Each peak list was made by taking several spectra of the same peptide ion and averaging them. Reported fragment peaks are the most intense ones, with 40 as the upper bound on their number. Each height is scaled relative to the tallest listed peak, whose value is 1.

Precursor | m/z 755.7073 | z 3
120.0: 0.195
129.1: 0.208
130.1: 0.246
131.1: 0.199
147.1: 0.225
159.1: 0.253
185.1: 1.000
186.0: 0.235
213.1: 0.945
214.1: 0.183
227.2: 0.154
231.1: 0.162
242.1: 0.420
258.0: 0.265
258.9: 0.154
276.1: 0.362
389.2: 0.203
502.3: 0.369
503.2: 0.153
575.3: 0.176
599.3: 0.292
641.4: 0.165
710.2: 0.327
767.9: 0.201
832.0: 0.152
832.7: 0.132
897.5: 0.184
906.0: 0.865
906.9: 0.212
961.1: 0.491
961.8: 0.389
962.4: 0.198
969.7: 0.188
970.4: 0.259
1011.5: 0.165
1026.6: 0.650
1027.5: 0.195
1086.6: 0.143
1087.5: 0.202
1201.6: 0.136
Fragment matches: 147.1 [y1], 276.1 [y2], 389.2 [y3], 502.3 [y4], 1087.5 [y9], 1201.6 [y10], 710.2 [y12 2+], 767.9 [y13 2+], 832.7 [y14 2+], 906.0 [y15 2+], 970.4 [y16 2+], 1026.6 [y17 2+], 213.1 [b2], 129.1 [y1-H2O], 258.0 [y2-H2O], 599.3 [y5-H2O], 185.1 [a2], 120.0 [Imm-F], 503.2 [y4 13C]
Match: VLIQ(deam)FEDFANHN(deam)AFDLLEK
Reliability: weak, 50%
Not ruled out: VLIQ(deam)FEDFAN(deam)HNAFDLLEK, weak, 50%
The peaks do not settle the modification site.
Protein match: NADP-dependent malic enzyme, chloroplastic (MOD1, P16243) | Protein positions: 322-340 | Taxon: Zea mays

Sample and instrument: Material from Zea mays was analysed. The peptide ions were fragmented by HCD. MS2 resolution: low (0.5 m/z tolerance).